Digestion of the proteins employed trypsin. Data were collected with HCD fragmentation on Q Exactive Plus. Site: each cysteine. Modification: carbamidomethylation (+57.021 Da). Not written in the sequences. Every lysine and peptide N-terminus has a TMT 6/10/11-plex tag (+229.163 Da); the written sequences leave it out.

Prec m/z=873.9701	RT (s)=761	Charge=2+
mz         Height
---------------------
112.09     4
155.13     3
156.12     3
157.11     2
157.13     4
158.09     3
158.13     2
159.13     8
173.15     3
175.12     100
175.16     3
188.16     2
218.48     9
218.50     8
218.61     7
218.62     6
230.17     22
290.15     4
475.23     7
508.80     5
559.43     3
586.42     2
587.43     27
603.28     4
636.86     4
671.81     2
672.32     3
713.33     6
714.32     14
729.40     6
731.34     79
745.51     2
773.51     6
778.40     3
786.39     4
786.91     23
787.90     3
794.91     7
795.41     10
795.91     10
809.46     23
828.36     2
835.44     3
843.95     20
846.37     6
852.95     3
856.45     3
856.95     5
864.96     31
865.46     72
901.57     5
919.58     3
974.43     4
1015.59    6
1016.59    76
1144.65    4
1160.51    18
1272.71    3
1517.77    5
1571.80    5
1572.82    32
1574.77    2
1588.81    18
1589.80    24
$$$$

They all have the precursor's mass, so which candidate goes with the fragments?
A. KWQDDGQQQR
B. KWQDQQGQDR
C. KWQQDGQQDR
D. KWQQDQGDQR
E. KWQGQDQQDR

Option B.

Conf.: high
Peaks accounted for: y(1) 175.12 | y(2) 290.15 | y(4) 475.23 | y(5) 603.28 | y(6) 731.34 | y(7) 846.37 | y(8) 974.43 | y(9) 1160.51 | b(1) 587.43 | b(2) 773.51 | b(3) 901.57 | b(4) 1016.59 | b(5) 1144.65 | b(6) 1272.71 | b(6)(2+) 636.86 | b(8)(2+) 729.40 | b(9) 1572.82 | b(9)(2+) 786.91 | y(1)-18 157.11 | y(1)-17 158.09 | y(6)-18 713.33 | y(6)-17 714.32 | y(7)-18 828.36 | b(9)-17(2+) 778.40 | a(1) 559.43 | a(2) 745.51 | p-18(2+) 864.96 | p-17(2+) 865.46 | Imm-R-17 112.09 | cleaved tag 230.17